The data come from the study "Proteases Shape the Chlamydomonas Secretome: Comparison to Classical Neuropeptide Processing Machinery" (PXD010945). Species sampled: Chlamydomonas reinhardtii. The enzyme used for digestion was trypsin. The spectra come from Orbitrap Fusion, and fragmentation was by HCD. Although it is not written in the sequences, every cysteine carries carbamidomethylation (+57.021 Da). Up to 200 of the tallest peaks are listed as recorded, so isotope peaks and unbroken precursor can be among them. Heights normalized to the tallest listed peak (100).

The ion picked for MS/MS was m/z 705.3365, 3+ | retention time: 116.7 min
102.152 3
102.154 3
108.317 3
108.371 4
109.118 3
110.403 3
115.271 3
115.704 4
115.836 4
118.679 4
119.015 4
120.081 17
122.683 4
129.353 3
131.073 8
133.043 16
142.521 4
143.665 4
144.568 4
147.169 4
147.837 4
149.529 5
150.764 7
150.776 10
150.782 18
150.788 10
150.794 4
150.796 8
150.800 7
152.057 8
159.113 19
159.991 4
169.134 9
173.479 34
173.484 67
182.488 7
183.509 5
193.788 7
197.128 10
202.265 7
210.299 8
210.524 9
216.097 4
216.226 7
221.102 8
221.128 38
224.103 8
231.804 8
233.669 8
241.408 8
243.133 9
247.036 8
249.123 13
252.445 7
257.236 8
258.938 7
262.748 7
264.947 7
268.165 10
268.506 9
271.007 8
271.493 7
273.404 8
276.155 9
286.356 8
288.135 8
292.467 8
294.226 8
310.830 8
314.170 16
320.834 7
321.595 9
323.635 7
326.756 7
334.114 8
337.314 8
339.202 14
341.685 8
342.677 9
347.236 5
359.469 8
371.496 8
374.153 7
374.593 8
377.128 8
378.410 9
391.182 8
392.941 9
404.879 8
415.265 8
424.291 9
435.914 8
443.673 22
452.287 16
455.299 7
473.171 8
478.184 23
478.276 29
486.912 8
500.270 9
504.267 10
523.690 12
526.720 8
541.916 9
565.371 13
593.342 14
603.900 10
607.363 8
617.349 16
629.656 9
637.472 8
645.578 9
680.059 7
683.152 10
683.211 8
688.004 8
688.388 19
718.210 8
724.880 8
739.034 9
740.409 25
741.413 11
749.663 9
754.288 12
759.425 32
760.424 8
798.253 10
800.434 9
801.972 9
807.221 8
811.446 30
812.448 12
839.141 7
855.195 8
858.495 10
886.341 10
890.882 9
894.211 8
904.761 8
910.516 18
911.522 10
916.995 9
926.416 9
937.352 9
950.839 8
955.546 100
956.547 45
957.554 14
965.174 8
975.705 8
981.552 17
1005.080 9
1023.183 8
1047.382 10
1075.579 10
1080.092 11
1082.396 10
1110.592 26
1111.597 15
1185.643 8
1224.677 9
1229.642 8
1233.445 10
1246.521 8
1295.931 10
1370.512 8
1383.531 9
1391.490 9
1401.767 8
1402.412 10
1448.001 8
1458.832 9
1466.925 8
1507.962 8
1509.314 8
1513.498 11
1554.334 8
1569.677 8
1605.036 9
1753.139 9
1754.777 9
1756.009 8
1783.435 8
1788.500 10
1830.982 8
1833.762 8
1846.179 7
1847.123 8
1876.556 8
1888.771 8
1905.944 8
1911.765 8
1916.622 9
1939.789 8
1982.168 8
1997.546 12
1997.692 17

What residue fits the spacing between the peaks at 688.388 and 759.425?
That is a gap of 71.037, so it matches alanine (A) (residue mass 71.037).

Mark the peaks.
- 276.155: y2
- 391.182: y3
- 504.267: y4
- 617.349: y5
- 688.388: y6
- 759.425: y7
- 858.495: y8
- 955.546: y9
- 478.276: y9²⁺
- 249.123: b2
- 886.341: b7
- 374.153: y3-NH3
- 754.288: b6-H2O
- 221.128: a2
- 268.165: internal PVA
- 339.202: internal PVAA
- 452.287: internal PVAAL
- 565.371: internal PVAALI
- 120.081: immonium F
- 133.043: immonium C(cam)
- 760.424: y7+i
- 956.547: y9+i
- 957.554: y9+2i

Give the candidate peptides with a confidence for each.
TFTDCFNCLPVAALIDEK, 0.99

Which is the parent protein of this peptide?
Serine/threonine-protein phosphatase (CHLRE_06g292550v5, Q9XGU3), residues 148 to 165.

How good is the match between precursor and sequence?
The m/z calculates to 705.3359, so the error is +0.8 ppm.

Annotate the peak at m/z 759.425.
The ion observed at m/z 759.425 is y7. It represents the last 7 residues (AALIDEK), charge 1+.